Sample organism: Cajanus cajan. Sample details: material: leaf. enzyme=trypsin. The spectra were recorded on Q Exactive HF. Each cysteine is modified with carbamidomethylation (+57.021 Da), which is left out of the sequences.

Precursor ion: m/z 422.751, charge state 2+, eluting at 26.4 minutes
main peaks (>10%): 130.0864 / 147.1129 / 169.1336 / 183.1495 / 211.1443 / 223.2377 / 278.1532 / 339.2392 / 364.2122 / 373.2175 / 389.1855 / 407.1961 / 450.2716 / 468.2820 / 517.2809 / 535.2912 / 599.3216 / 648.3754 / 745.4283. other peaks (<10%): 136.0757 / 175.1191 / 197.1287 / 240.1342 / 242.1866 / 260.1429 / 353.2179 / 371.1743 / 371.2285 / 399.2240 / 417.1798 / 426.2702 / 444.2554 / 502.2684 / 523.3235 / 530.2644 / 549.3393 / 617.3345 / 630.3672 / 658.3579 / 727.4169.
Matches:
1. VPLKEMK	99%
PTMs: none; Formula: C38H69N9O10S; Calculated monoisotopic mass: 843.4888 Da; Matched intensity: 82%; Bond coverage: 6 of 6; Neutral mass: 843.487 Da
Peaks accounted for:
147.1129 y1+
278.1532 y2+
407.1961 y3+
535.2912 y4+
648.3754 y5+
745.4283 y6+
373.2175 y6++
197.1287 b2+
130.0864 y1-NH3+
260.1429 y2-H2O+
389.1855 y3-H2O+
517.2809 y4-H2O+
630.3672 y5-H2O+
727.4169 y6-H2O+
364.2122 y6-H2O++
211.1443 b4-NH3++
549.3393 b5-H2O+
169.1336 a2+
242.1866 LK internal
339.2392 PLK internal
353.2179 LKE-H2O internal
371.2285 LKE internal
468.2820 PLKE internal
502.2684 LKEM internal
599.3216 PLKEM internal